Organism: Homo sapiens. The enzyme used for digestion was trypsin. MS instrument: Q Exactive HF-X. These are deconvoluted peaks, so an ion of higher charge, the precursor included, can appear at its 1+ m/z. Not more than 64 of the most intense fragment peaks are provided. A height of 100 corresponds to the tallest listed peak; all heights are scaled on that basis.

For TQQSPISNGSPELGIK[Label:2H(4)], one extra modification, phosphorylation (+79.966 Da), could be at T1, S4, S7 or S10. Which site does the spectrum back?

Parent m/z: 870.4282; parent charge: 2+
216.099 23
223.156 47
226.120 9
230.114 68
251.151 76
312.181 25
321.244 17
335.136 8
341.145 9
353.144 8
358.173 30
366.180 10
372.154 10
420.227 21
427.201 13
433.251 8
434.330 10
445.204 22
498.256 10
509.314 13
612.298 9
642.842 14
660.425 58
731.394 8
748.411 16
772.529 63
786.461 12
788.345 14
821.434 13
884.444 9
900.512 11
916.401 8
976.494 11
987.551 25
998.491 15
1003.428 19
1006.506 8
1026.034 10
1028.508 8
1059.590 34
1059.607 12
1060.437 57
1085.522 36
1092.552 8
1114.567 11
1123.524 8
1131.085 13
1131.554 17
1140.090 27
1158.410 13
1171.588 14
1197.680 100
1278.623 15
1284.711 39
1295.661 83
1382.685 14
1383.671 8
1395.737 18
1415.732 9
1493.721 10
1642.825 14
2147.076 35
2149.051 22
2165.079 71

There is a fit between y(8) at 884.444 and y(9) at 998.491 and S10, and none between y(8) at 884.444 and y(9) at 998.491 and S7. The ions b(4) at 445.204, y(10) at 1085.522 and y(12) at 1295.661 fit S10 and not S4. The modification must be on S10, not on T1, to fit b(2) at 230.114, y(10) at 1085.522 and y(12) at 1295.661. The modified residue is S10: TQQSPISNGS[Phospho]PELGIK[Label:2H(4)].

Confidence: almost certain
Matched peaks: 216.099 = int(QS) | 230.114 = b(2) | 321.244 = y(3) | 341.145 = b(3)-NH3 | 358.173 = b(3) | 427.201 = b(4)-H2O | 434.330 = y(4) | 445.204 = b(4) | 660.425 = y(6) | 786.461 = y(8)-H3PO4 | 821.434 = prec-H3PO4^2+ | 884.444 = y(8) | 900.512 = y(9)-H3PO4 | 987.551 = y(10)-H3PO4 | 998.491 = y(9) | 1085.522 = y(10) | 1197.680 = y(12)-H3PO4 | 1278.623 = y(12)-NH3 | 1284.711 = y(13)-H3PO4 | 1295.661 = y(12) | 1382.685 = y(13) | 1493.721 = y(14)-NH3